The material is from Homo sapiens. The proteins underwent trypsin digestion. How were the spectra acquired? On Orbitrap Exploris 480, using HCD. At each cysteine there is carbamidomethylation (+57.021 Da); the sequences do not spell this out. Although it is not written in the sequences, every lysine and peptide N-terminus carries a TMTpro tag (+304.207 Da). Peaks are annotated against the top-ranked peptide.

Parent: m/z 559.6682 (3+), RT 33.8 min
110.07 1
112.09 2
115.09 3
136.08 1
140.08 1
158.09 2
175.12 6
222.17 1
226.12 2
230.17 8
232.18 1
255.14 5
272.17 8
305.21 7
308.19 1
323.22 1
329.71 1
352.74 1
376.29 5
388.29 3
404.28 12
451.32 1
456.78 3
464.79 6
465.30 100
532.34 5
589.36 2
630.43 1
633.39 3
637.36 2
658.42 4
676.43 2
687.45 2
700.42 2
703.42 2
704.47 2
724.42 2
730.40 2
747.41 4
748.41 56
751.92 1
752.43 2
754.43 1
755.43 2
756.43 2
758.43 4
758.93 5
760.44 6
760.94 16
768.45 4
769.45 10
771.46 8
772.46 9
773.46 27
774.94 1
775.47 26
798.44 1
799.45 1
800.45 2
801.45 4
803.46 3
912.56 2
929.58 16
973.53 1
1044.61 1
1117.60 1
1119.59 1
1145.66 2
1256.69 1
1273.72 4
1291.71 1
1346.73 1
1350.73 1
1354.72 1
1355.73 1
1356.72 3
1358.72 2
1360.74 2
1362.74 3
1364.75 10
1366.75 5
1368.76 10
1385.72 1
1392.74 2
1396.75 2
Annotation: 175.12 y1 | 272.17 y2 | 704.47 y3 | 352.74 y3++ | 929.58 y5 | 465.30 y5++ | 1044.61 y6 | 1145.66 y7 | 1273.72 y8 | 637.36 y8++ | 404.28 b1 | 532.34 b2 | 633.39 b3 | 748.41 b4 | 973.53 b6 | 703.42 b7++ | 158.09 y1-NH3 | 255.14 y2-NH3 | 687.45 y3-NH3 | 912.56 y5-NH3 | 456.78 y5-NH3++ | 1256.69 y8-NH3 | 730.40 b4-H2O | 376.29 a1 | 226.12 internal PQ | 658.42 internal PQK | 112.09 immonium R-NH3 | 305.21 tag ion
Best candidate: VQTDPQKPR
Assignment confidence: 0.99
PTMs: only the fixed ones
Precursor mass error: -2.3 ppm
Explained intensity: 53%
Cleavages seen: 7 of 8
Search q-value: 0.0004
From protein: Nephronectin (NPNT, Q6UXI9)
Measured neutral mass: 1675.983 Da